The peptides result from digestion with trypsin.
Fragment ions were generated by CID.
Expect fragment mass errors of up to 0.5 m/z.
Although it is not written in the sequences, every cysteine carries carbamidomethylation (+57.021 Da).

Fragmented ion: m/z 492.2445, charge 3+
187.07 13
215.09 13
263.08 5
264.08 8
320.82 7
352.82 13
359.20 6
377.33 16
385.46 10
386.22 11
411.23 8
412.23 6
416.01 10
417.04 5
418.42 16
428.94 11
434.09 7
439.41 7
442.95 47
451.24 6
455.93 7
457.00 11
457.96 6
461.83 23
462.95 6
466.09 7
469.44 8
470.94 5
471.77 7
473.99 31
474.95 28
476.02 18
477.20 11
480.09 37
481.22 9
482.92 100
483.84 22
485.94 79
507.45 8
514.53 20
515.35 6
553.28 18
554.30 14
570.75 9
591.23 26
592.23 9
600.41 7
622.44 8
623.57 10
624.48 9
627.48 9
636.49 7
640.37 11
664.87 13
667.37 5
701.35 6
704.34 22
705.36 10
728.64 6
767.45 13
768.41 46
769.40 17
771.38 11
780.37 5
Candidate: DRPAISMIEDAEK, probability 0.99
Elemental formula: C61H103N17O23S; Calculated mass: 1473.7133 Da; Intensity explained: 28%; Bond coverage: 7 of 12; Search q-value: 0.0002; Observed mass: 1473.712 Da; Order taken from the database: D1-I5, D10-A11
Annotation:
187.07 13 n/a
215.09 13 n/a
263.08 5 n/a
264.08 8 n/a
320.82 7 b6^2
352.82 13 y6^2
359.20 6 n/a
377.33 16 b7-H2O^2
385.46 10 n/a
386.22 11 b7^2
411.23 8 n/a
412.23 6 n/a
416.01 10 n/a
417.04 5 n/a
418.42 16 y7^2
428.94 11 n/a
434.09 7 n/a
439.41 7 n/a
442.95 47 b8^2
451.24 6 n/a
455.93 7 n/a
457.00 11 n/a
457.96 6 n/a
461.83 23 y8^2
462.95 6 n/a
466.09 7 n/a
469.44 8 n/a
470.94 5 n/a
471.77 7 n/a
473.99 31 n/a
474.95 28 n/a
476.02 18 n/a
477.20 11 n/a
480.09 37 n/a
481.22 9 n/a
482.92 100 n/a
483.84 22 n/a
485.94 79 n/a
507.45 8 b9^2
514.53 20 n/a
515.35 6 n/a
553.28 18 b5
554.30 14 n/a
570.75 9 n/a
591.23 26 y5
592.23 9 y5+i
600.41 7 b11^2
622.44 8 n/a
623.57 10 n/a
624.48 9 n/a
627.48 9 n/a
636.49 7 n/a
640.37 11 b6
664.87 13 b12^2
667.37 5 n/a
701.35 6 n/a
704.34 22 y6
705.36 10 y6+i
728.64 6 n/a
767.45 13 n/a
768.41 46 n/a
769.40 17 n/a
771.38 11 b7
780.37 5 n/a